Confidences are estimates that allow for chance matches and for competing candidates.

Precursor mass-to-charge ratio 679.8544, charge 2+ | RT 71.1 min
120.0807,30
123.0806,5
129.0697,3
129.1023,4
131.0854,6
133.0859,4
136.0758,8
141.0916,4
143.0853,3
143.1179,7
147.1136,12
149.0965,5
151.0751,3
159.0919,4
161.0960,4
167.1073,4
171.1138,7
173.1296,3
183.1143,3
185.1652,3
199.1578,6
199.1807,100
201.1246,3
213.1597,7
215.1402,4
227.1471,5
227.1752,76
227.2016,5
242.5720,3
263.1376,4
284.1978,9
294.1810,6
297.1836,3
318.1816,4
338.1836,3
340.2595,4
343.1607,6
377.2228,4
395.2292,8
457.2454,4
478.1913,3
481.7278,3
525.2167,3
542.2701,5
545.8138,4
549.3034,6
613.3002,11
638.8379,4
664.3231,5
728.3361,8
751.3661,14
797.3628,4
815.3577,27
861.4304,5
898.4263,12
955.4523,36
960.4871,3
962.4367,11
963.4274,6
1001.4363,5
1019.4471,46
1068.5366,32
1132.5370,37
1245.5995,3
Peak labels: y1 +K = 147.1136 | y2 +F = 294.1810 | y3 +T = 395.2292 | y4 +M[+15.9949] = 542.2701 | y5 +A = 613.3002 | y6 +D = 728.3361 | y7 +S = 815.3577 | y8 +F = 962.4367 | y9 +G = 1019.4471 | y10 +L = 1132.5370 | y11 +L = 1245.5995 | b2 +LL = 227.1752 | b3 +L = 340.2595 | y1-H2O = 129.1023 | y3-H2O = 377.2228 | y5-CH4SO = 549.3034 | y7-CH4SO = 751.3661 | y7-H2O = 797.3628 | y8-CH4SO = 898.4263 | y9-CH4SO = 955.4523 | y9-H2O = 1001.4363 | y10-CH4SO = 1068.5366 | a2 = 199.1807 | int LG-CO = 143.1179 | int LG = 171.1138 | int LLG = 284.1978 | int LGF = 318.1816 | F immonium = 120.0807
Best hit: LLLGFSDAM[+15.9949]TFK
Conf.: possible
Competing matches: ILLGFSDAM[+15.9949]TFK (possible)
The sequence fits with Ile and with Leu.
Observed mass: 1357.694 Da

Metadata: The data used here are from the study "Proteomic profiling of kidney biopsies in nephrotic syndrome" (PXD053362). The sample under study is from Homo sapiens. Recorded for this sample: material: laser-microdissected kidney biopsy tissue (FFPE); clinical group: idiopathic nephrotic syndrome. Protease for the digest: trypsin. The peptide ions were fragmented by HCD; the mass spectrometer was Orbitrap Exploris 480.